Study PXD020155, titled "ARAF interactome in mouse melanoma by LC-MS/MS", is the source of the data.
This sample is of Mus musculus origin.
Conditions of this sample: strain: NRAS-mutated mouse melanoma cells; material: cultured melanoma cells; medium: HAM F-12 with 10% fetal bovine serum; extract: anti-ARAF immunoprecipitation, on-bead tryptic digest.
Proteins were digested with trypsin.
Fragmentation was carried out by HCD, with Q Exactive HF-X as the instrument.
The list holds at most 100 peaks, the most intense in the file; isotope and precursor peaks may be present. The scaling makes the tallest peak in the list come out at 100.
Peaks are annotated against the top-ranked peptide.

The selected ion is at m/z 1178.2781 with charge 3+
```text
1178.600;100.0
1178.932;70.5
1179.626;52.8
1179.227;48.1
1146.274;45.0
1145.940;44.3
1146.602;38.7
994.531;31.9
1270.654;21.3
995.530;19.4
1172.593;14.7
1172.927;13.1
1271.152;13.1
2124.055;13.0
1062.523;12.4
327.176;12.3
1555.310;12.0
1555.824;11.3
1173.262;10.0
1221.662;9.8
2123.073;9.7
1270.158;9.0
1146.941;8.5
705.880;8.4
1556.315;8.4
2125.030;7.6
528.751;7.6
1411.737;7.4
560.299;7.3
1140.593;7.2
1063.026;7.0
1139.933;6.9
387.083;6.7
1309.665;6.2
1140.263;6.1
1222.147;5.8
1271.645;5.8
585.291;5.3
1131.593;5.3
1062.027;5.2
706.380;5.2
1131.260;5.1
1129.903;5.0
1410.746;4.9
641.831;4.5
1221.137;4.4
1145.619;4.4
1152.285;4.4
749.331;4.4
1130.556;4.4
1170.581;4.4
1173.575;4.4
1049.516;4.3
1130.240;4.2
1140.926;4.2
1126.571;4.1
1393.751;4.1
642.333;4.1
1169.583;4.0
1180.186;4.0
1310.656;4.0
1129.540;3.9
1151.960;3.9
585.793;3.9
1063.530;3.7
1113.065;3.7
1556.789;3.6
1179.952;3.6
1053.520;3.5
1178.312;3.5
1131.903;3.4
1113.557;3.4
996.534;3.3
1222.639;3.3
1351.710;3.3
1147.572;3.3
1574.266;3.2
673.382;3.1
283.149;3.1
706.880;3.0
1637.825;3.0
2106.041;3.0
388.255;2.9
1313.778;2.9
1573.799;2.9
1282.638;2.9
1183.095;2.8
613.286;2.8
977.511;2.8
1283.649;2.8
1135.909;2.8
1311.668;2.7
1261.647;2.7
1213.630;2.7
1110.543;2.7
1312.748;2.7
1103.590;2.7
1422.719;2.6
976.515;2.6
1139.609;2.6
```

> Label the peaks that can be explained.
388.255 y3 +LQK
560.299 y5 +GD
673.382 y6 +I
994.531 y9 +PSH
1309.665 y12 +SLD
1637.825 y16
2123.073 y21
1062.027 y21²⁺
749.331 b6
528.751 b9²⁺ +LGH
1169.583 b10 +I
585.291 b10²⁺
1282.638 b11 +L
641.831 b11²⁺
1410.746 b12 +K
705.880 b12²⁺
1270.158 b24²⁺
976.515 y9-H2O
977.511 y9-NH3
2106.041 y21-NH3
1053.520 y21-NH3²⁺
327.176 b3-H3PO4
1393.751 b12-NH3
1103.590 b21-H2O²⁺
1147.572 b22-NH3²⁺
1221.137 b24-H3PO4²⁺
1261.647 b24-NH3²⁺
1145.619 precursor-H3PO4³⁺
1172.593 precursor-NH3³⁺
585.793 b10²⁺ iso1
642.333 b11²⁺ iso1
706.380 b12²⁺ iso1
706.880 b12²⁺ iso2
995.530 y9 iso1
996.534 y9 iso2
1062.523 y21²⁺ iso1
1063.026 y21²⁺ iso2
1063.530 y21²⁺ iso3
1170.581 b10 iso1
1172.927 precursor-NH3³⁺ iso1
1173.262 precursor-NH3³⁺ iso2
1270.654 b24²⁺ iso1
1271.152 b24²⁺ iso2
1271.645 b24²⁺ iso3
1283.649 b11 iso1

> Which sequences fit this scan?
1) RTS[+79.9663]PQVLGHILKPGTTESGALSLDPSHIGDLQK | 95%

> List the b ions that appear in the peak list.
b6, b9, b10, b11, b12 and b24.

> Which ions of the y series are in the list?
y3, y5, y6, y9, y12, y16 and y21.

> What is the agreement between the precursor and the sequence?
That is an error of +1.1 ppm, since the calculated m/z is 1178.2768.